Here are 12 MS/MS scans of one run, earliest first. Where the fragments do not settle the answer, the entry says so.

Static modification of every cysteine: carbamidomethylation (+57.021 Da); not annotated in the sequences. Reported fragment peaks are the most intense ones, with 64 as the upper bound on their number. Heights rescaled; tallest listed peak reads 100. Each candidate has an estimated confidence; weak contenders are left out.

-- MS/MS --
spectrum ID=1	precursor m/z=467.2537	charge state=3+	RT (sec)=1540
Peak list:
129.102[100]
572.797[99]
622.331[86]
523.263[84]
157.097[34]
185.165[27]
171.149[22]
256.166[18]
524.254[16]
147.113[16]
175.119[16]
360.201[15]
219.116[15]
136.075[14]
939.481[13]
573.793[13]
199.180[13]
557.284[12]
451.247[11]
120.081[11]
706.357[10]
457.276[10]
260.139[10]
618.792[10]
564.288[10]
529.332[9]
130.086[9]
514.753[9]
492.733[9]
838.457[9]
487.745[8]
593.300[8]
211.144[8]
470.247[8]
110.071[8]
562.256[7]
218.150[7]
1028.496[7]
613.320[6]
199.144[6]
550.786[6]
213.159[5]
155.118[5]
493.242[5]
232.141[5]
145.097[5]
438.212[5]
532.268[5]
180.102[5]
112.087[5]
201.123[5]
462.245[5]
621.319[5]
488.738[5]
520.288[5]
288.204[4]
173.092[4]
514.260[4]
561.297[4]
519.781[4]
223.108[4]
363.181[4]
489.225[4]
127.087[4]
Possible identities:
* GVVVAT[-18.0106]GDRTVMGR - 60%
* GVVVATGD[-18.0106]RTVMGR - 25%
* GVVVATGDRT[-18.0106]VMGR - 5%
Assignments (best match): 112.087 = imm R-17 | 129.102 = a2 | 157.097 = b2 | 171.149 = internal VV-28 | 175.119 = y1 | 199.144 = internal VV | 201.123 = internal TV | 232.141 = y2 | 256.166 = b3 | 360.201 = y6^2 | 363.181 = y3 | 462.245 = y4 | 487.745 = y9^2 | 514.260 = y10-18^2 | 514.753 = y10-17^2 | 523.263 = y10^2 | 564.288 = y11-17^2 | 572.797 = y11^2 | 613.320 = b13^2 | 622.331 = y12^2 | 1028.496 = y10-17

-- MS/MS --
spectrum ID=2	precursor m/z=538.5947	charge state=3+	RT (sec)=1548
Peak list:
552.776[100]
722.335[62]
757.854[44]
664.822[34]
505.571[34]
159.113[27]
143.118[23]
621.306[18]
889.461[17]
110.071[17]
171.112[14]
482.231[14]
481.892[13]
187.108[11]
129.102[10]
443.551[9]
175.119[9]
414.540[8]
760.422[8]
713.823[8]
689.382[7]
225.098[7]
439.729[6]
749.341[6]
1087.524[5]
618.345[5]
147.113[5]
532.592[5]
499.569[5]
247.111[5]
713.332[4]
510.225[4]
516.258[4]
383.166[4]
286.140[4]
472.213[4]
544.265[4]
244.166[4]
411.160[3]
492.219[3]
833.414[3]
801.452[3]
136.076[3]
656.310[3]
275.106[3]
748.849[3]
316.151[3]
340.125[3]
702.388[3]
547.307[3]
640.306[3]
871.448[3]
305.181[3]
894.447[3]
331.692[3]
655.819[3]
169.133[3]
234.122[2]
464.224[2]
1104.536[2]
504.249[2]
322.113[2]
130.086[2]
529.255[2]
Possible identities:
* VADSHPESERISMR - 99%
Molecular formula: C65H108N22O24S
Explained intensity: 74%
Assignments: 110.071 = imm H | 143.118 = a2 | 171.112 = b2 | 175.119 = y1 | 225.098 = internal SH | 286.140 = b3 | 322.113 = internal DSH-18 | 331.692 = y5^2 | 340.125 = internal DSH | 411.160 = internal ADSH | 439.729 = y7^2 | 443.551 = y11^3 | 481.892 = y12^3 | 482.231 = a5 | 492.219 = b5-18 | 504.249 = y8^2 | 505.571 = y13^3 | 510.225 = b5 | 532.592 = parent-18^3 | 544.265 = y9-17^2 | 552.776 = y9^2 | 621.306 = y10^2 | 655.819 = y11-18^2 | 656.310 = y11-17^2 | 664.822 = y11^2 | 713.332 = y12-18^2 | 713.823 = y12-17^2 | 722.335 = y12^2 | 748.849 = y13-18^2 | 749.341 = y13-17^2 | 757.854 = y13^2 | 1087.524 = y9-17 | 1104.536 = y9

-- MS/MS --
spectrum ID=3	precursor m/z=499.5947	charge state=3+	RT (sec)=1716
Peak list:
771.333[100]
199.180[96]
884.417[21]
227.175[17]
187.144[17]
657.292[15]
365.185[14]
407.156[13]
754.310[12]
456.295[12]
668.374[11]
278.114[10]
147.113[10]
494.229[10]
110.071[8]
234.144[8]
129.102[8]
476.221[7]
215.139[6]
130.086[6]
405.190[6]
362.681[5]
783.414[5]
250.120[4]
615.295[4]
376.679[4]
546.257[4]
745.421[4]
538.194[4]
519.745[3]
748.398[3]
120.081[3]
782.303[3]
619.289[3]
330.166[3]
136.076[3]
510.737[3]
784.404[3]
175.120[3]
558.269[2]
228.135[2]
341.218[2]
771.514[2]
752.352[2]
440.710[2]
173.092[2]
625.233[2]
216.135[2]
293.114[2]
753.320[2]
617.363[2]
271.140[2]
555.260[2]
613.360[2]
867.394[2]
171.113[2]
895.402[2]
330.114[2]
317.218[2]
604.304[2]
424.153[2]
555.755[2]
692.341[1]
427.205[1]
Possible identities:
* [+43.0058]-MIRNGHGAASAAGLK - 35%
Assignments: 110.071 = imm H | 129.102 = y1-18 | 130.086 = y1-17 | 147.113 = y1 | 317.218 = y3 | 376.679 = b6^2 | 405.190 = b7^2 | 427.205 = b3-17 | 440.710 = b8^2 | 476.221 = b9^2 | 510.737 = b10-18^2 | 519.745 = b10^2 | 546.257 = b11-18^2 | 555.260 = b11^2 | 558.269 = b4 | 615.295 = b5 | 617.363 = y7 | 619.289 = b13^2 | 745.421 = y9 | 752.352 = b6

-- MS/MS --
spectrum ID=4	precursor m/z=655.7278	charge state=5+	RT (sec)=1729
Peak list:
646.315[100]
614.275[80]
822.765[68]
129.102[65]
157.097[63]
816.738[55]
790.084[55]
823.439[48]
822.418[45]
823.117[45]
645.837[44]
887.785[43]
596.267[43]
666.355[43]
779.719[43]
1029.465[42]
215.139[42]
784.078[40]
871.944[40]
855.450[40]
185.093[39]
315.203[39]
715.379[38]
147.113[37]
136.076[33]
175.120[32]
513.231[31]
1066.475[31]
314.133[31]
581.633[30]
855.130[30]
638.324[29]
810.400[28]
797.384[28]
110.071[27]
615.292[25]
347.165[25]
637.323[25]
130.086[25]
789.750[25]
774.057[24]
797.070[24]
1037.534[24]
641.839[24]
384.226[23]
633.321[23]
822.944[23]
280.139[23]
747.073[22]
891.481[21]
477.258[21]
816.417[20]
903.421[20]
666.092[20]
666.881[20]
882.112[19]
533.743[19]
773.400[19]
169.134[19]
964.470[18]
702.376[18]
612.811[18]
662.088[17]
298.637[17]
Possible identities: unidentified

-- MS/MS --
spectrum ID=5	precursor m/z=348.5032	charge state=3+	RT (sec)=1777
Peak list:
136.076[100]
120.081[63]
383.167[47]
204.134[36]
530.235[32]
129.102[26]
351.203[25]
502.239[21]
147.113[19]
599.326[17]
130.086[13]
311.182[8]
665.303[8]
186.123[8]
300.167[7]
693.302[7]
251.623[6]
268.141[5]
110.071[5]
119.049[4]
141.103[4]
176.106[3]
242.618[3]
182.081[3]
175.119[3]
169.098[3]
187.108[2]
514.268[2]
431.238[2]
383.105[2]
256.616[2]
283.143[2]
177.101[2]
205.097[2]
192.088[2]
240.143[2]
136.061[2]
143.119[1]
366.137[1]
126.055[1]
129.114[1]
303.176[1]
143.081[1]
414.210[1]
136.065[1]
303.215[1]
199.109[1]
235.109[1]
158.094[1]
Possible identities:
* [-18.0106]-ERDFYFGK - 65%
Assignments: 120.081 = imm F | 129.102 = y1-18 | 129.114 = imm R | 130.086 = y1-17 | 136.076 = imm Y | 147.113 = y1 | 176.106 = y3^2 | 177.101 = internal FG-28 | 186.123 = y2-18 | 187.108 = y2-17 | 192.088 = b3^2 | 204.134 = y2 | 205.097 = internal FG | 240.143 = a2 | 256.616 = b4-18^2 | 268.141 = b2 | 351.203 = y3 | 366.137 = b3-17 | 383.167 = b3 | 502.239 = a4 | 514.268 = y4 | 530.235 = b4 | 665.303 = a5 | 693.302 = b5

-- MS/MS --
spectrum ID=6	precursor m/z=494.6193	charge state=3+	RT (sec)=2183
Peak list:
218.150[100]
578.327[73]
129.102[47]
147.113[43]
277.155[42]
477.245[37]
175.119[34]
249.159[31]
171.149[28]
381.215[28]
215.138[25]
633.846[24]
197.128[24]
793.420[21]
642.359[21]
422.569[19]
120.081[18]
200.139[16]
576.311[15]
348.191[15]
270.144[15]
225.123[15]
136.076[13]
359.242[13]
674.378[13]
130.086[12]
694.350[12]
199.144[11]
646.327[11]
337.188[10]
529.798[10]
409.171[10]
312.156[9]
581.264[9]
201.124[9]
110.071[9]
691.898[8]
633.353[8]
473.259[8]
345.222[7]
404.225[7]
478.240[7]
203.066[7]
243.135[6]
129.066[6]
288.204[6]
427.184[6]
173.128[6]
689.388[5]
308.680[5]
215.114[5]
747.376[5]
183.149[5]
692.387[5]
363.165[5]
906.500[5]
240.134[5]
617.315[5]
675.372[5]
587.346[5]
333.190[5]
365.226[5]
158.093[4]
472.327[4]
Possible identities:
* VVQPLTLDRDVAR - 99%
Molecular formula: C64H112N20O20
Explained intensity: 24%
Assignments: 158.093 = y1-17 | 171.149 = a2 | 175.119 = y1 | 199.144 = b2 | 308.680 = y5^2 | 345.222 = y3 | 473.259 = y8^2 | 529.798 = y9^2 | 578.327 = y10^2 | 633.353 = y11-18^2 | 633.846 = y11-17^2 | 642.359 = y11^2 | 691.898 = y12^2

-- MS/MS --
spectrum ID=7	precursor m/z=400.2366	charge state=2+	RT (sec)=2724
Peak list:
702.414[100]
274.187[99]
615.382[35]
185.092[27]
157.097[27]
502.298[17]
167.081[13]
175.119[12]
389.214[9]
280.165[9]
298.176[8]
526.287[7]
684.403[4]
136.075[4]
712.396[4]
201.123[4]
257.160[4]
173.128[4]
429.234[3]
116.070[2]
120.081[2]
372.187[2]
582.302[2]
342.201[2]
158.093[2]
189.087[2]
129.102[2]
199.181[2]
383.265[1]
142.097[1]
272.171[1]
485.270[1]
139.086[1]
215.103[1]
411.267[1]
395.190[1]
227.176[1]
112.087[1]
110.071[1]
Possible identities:
* PSLLDVR - 99%
Molecular formula: C35H62N10O11
Explained intensity: 93%
Assignments: 112.087 = imm R-17 | 157.097 = a2 | 158.093 = y1-17 | 167.081 = b2-18 | 173.128 = internal SL-28 | 175.119 = y1 | 185.092 = b2 | 199.181 = internal LL-28 | 201.123 = internal SL | 215.103 = internal DV | 227.176 = internal LL | 257.160 = y2-17 | 274.187 = y2 | 280.165 = b3-18 | 298.176 = b3 | 342.201 = internal LLD | 372.187 = y3-17 | 389.214 = y3 | 429.234 = internal SLLD | 485.270 = y4-17 | 502.298 = y4 | 526.287 = b5 | 615.382 = y5 | 684.403 = y6-18 | 702.414 = y6

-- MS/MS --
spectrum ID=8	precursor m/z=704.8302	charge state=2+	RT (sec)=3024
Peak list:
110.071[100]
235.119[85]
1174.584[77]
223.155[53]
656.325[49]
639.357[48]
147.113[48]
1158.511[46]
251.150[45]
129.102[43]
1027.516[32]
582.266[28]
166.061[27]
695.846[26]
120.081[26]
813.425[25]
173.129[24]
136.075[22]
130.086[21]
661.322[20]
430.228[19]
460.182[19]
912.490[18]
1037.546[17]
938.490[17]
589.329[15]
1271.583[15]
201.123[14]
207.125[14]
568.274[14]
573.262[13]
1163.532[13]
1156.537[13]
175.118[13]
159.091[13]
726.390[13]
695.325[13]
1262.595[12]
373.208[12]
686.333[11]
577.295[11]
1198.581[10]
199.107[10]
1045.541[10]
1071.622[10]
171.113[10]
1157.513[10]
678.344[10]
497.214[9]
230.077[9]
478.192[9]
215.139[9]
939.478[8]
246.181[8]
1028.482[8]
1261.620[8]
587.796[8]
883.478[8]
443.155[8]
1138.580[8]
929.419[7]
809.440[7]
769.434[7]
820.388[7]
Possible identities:
* HLW[+15.9949]DYTFGPEK - 70%
Assignments: 110.071 = imm H | 120.081 = imm F | 129.102 = y1-18 | 130.086 = y1-17 | 136.075 = imm Y | 147.113 = y1 | 159.091 = imm W | 223.155 = a2 | 251.150 = b2 | 373.208 = y3 | 430.228 = y4 | 577.295 = y5 | 661.322 = y6-17 | 678.344 = y6 | 1158.511 = y9 | 1271.583 = y10

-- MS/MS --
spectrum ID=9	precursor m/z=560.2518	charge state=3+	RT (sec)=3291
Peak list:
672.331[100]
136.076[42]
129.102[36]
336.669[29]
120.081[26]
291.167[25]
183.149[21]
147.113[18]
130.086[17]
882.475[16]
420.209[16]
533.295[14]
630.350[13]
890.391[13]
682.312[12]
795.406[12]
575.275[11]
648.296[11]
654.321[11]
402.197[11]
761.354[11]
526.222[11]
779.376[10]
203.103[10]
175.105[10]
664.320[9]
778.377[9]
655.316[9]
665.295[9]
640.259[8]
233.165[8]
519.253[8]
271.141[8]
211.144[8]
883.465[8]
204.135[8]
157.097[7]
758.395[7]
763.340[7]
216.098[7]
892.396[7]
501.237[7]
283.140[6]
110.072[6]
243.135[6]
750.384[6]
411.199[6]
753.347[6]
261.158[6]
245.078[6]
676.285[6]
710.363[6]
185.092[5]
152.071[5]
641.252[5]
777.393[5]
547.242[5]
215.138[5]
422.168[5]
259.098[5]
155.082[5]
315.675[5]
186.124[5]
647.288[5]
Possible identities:
* TTTNEELED[-18.0106]MLESGK - 30%
* TTTNEE[-18.0106]LEDMLESGK - 20%
* TTTNEELE[-18.0106]DMLESGK - 15%
* TTT[-18.0106]NEELEDMLESGK - 10%
Assignments (best match): 129.102 = y1-18 | 130.086 = y1-17 | 147.113 = y1 | 175.105 = a2 | 185.092 = b2-18 | 186.124 = y2-18 | 203.103 = b2 | 204.135 = y2 | 291.167 = y3 | 402.197 = y4-18 | 420.209 = y4 | 533.295 = y5 | 547.242 = b5 | 676.285 = b6 | 761.354 = y7 | 890.391 = y8

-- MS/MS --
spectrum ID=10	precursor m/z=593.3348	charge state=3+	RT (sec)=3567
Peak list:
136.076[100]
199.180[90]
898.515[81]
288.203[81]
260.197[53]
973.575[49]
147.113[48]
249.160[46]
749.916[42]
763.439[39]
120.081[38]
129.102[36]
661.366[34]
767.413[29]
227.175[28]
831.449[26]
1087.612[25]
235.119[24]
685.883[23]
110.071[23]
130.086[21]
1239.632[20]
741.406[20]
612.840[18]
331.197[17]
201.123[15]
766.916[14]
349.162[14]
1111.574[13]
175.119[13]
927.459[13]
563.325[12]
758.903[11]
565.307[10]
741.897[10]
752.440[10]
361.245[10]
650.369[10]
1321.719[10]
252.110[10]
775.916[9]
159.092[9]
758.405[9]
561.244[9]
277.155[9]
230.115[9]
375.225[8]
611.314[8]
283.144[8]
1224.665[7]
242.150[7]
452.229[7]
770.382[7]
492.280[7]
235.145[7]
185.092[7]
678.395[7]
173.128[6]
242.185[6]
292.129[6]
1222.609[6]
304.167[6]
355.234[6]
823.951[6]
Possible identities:
* LYQAIQRADDILDLK with an M+3 precursor - 90%
Molecular formula: C79H131N21O25
Explained intensity: 33%
Assignments: 129.102 = y1-18 | 130.086 = y1-17 | 136.076 = imm Y | 147.113 = y1 | 242.185 = y2-18 | 249.160 = a2 | 260.197 = y2 | 277.155 = b2 | 375.225 = y3 | 650.369 = y11^2 | 685.883 = y12^2 | 741.406 = y13-17^2 | 749.916 = y13^2 | 831.449 = y7
Probably co-isolated: LLQTPHNPISLAMTLK, 3+, precursor 593.01. Ions: 227.175 = b2 | 355.234 = b3 | 361.245 = y3 | 563.325 = y5 | 763.439 = y7 | 973.575 = y9

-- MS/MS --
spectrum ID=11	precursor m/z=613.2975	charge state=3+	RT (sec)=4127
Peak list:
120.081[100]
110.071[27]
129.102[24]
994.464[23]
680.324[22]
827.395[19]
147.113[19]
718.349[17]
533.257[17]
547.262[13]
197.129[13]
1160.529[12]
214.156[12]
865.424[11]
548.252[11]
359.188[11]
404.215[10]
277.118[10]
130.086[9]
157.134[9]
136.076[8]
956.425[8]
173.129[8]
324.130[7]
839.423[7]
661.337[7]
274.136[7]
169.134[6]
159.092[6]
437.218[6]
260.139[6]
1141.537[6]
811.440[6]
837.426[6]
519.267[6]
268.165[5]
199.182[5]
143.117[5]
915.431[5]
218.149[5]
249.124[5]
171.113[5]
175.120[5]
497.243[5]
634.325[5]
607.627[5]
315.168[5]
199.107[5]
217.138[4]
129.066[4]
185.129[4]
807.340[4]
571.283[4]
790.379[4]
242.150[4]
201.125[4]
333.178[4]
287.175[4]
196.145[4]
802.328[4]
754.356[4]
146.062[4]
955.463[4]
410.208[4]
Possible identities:
* QLADHLGFEFFEAS[+27.9949]AK - 90%
Molecular formula: C85H120N20O26
Explained intensity: 75%
Assignments: 110.071 = imm H | 120.081 = imm F | 129.102 = y1-18 | 130.086 = y1-17 | 143.117 = internal LG-28 | 147.113 = y1 | 157.134 = internal LA-28 | 171.113 = internal LG | 185.129 = internal LA | 201.125 = y2-17 | 214.156 = a2 | 218.149 = y2 | 242.150 = b2 | 249.124 = internal FE-28 | 274.136 = b5-18^2 | 277.118 = internal FE | 315.168 = y3-18 | 324.130 = internal ADH | 333.178 = y3 | 359.188 = b7-18^2 | 404.215 = y4 | 410.208 = b4-18 | 437.218 = internal LADH | 497.243 = b9-18^2 | 533.257 = y5 | 547.262 = b5-18 | 548.252 = b5-17 | 607.627 = parent-17^3 | 661.337 = b6-17 | 680.324 = y6 | 718.349 = b7-17 | 827.395 = y7 | 865.424 = b8-17 | 994.464 = b9-17 | 1141.537 = b10-17 | 1160.529 = y10

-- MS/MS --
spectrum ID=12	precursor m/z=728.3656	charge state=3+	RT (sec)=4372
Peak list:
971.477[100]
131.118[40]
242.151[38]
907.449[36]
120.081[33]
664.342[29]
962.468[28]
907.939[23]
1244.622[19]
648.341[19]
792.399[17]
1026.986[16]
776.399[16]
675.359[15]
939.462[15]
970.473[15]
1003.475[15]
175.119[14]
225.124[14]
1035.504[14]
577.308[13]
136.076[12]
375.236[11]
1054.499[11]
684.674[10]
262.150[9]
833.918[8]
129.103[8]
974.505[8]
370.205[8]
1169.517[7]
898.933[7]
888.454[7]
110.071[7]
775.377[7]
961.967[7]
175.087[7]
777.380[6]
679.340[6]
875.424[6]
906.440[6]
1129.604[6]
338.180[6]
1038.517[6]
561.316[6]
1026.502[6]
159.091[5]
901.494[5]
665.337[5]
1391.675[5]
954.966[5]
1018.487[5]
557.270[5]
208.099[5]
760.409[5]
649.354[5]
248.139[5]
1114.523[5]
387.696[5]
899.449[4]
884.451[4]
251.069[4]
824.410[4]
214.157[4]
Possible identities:
* LQQFLRDLDDFQSW[+15.9949]LSR - 75%
Assignments: 120.081 = imm F | 159.091 = imm W | 175.119 = y1 | 214.157 = a2 | 225.124 = b2-17 | 242.151 = b2 | 262.150 = y2 | 370.205 = b3 | 375.236 = y3 | 387.696 = y6-18^2 | 577.308 = y4 | 664.342 = y5 | 775.377 = y6-17 | 777.380 = y12^2 | 792.399 = y6 | 833.918 = y13^2 | 884.451 = b7-17 | 898.933 = y14-17^2 | 901.494 = b7 | 907.449 = y14^2 | 939.462 = y7 | 962.468 = y15-18^2 | 971.477 = y15^2 | 1026.502 = y16-18^2 | 1026.986 = y16-17^2 | 1035.504 = y16^2 | 1054.499 = y8 | 1129.604 = b9 | 1169.517 = y9 | 1244.622 = b10 | 1391.675 = b11

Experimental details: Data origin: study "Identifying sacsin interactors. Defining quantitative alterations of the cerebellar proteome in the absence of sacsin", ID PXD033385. Species in the dataset: Homo sapiens and Mus musculus. The study asks what sacsin, the protein lost in the neurodegenerative ataxia ARSACS, does in neurons. Endogenous sacsin was immunoprecipitated from SH-SY5Y cells differentiated into neurons, with SACS knockout cells as the negative control, to find its interactors. Label-free proteomics compared cerebella of 5-month-old Sacs knockout and wild-type mice (3 each, each injected twice). Experimental condition: strain: C57BL/6; material: cerebellum; genotype: Sacs knockout; extract: whole tissue lysate (8 M urea); method: Orbitrap Exploris 480. The peptides result from digestion with trypsin. MS2 fragmentation method: HCD.